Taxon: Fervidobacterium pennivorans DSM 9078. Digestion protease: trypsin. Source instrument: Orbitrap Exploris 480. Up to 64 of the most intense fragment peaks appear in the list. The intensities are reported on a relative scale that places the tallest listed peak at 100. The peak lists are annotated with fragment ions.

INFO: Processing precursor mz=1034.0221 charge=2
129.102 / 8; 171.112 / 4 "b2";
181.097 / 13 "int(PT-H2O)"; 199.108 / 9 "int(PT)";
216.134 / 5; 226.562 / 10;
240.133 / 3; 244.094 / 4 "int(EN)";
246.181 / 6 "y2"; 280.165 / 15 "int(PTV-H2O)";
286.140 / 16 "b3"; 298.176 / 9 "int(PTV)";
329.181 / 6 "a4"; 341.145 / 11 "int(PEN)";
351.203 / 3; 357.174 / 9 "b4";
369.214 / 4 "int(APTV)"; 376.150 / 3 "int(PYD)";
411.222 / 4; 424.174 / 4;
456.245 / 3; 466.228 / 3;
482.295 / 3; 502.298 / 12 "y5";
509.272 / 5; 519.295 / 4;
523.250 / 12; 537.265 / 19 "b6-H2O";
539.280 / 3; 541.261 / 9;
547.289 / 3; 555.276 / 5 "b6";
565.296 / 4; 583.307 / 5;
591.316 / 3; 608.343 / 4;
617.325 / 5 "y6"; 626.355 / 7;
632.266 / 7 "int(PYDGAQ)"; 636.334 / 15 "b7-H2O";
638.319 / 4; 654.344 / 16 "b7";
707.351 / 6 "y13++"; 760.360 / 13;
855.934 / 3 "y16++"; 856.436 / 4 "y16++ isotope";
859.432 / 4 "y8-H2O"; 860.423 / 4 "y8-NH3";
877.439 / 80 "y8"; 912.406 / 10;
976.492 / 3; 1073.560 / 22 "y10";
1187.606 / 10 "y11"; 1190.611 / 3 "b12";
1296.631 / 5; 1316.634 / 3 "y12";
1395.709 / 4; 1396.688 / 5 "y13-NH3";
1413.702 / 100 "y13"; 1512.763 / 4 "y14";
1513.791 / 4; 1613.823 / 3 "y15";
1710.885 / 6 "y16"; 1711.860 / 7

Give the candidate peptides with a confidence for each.
  IGDAPTVPENPVPYDGAQKV | 99%

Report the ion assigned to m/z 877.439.
mz=877.439; ion=y8; description=the last 8 residues (PYDGAQKV), charge 1+

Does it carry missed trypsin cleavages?
1; cleavage was missed after K19.

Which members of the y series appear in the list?
y2, y5, y6, y8, y10, y11, y12, y13, y14, y15 and y16.